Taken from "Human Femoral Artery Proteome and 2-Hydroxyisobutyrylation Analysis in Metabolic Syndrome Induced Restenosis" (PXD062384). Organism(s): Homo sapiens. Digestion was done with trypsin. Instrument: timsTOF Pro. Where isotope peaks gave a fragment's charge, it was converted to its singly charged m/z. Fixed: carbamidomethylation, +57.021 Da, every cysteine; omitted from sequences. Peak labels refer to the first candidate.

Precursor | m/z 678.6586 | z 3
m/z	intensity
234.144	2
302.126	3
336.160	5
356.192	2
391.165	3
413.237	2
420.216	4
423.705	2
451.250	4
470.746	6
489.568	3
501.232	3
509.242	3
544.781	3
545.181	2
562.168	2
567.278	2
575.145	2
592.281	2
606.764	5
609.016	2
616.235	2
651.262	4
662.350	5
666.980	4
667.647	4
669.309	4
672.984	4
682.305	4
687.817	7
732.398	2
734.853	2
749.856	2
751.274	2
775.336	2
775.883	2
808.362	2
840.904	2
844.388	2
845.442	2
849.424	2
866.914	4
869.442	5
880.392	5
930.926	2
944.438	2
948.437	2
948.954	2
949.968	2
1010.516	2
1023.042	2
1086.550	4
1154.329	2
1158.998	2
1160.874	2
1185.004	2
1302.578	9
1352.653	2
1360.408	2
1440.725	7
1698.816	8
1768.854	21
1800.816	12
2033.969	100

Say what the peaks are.
y2: 234.144
y4: 420.216
y10++: 470.746
b6: 651.262
prec-NH3+++: 672.984
y8: 732.398
y17-NH3++: 840.904
y9: 869.442
b19++: 944.438
y19++: 948.954
b12: 1302.578
y15: 1440.725
y18: 1768.854
b18: 1800.816
prec: 2033.969

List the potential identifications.
HQAPCGPQAFAHAAVAADSK [almost certain]

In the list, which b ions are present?
b6, b12, b18 and b19.

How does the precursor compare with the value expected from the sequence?
A theoretical m/z of 678.6585 puts the error at +0.1 ppm.

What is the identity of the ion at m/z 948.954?
The m/z 948.954 peak is y19++, meaning the last 19 residues (QAPCGPQAFAHAAVAADSK), charge 2+.

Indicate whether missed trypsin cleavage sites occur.
There are none.